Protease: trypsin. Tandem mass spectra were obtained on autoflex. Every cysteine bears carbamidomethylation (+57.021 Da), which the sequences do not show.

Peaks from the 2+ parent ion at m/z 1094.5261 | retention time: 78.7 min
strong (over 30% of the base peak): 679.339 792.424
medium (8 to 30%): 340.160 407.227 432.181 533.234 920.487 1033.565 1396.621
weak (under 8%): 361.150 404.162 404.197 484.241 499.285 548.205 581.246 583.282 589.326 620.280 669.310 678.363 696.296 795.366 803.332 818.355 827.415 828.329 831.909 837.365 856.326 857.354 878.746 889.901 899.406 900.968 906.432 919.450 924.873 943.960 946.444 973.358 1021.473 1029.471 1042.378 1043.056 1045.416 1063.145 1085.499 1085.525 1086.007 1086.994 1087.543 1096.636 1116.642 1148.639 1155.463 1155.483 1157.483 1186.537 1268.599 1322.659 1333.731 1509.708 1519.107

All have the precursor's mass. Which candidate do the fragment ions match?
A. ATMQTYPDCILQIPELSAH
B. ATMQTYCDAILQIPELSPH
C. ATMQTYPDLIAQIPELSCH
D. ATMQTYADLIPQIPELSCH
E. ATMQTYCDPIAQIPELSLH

(B)

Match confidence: confident
Explained peaks:
y6+: 679.339
y7+: 792.424
y9+: 1033.565
y3+: 340.160
y8+: 920.487
b5+: 533.234
b12+: 1396.621
b6+: 696.296
precursor-NH3++: 1086.007
b13+: 1509.708
b9+: 1042.378
precursor-H2O++: 1085.525
b10+: 1155.483
b7+: 856.326